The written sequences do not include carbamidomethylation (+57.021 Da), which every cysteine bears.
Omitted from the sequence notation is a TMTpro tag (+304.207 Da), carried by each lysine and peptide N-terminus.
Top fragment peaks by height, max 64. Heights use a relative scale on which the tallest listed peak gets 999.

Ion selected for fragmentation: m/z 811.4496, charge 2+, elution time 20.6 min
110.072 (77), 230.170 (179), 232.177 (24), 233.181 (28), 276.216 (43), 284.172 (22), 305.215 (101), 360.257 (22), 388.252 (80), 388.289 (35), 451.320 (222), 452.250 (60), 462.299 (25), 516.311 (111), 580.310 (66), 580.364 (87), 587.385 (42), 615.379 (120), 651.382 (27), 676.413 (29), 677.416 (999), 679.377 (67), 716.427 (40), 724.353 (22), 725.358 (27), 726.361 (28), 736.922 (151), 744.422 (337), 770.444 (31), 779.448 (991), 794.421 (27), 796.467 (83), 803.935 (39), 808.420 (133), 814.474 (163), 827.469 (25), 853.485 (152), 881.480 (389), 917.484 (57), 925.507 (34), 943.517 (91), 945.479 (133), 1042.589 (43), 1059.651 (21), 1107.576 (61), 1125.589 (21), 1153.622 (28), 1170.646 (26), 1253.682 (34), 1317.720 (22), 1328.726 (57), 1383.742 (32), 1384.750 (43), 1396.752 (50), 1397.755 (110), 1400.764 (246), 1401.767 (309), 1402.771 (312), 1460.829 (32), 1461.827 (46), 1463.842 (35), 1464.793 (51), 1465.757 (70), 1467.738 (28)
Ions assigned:
y1	451.320
y2	580.364
y3	677.416
y4	814.474
y5	943.517
y6	1042.589
y7	1170.646
b1	452.250
b2	580.310
b3	679.377
b4	808.420
b5	945.479
y4-H2O	796.467
y5-H2O	925.507
y7-NH3	1153.622
b2-CH4SO	516.311
b3-CH4SO	615.379
b4-CH4SO	744.422
b5-CH4SO	881.480
b7-CH4SO	1107.576
a3	651.382
a5	917.484
precursor-CH4SO 2+	779.448
imm(H)	110.072
tag ion	305.215
Best hit: M[Oxidation]QVEHPEK - 99%
Modifications: oxidation on M1; Explained intensity: 63%; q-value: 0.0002; From protein: Procollagen galactosyltransferase 1 (COLGALT1, Q8NBJ5); Precursor neutral mass: 1620.885 Da; Order not fixed by the main ion series: none

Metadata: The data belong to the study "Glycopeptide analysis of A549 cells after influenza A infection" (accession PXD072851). Conditions of this sample: organism: Homo sapiens; influenza A virus; strain: A549; material: cells; fraction: F14. Protein digestion was performed with trypsin. These are HCD spectra.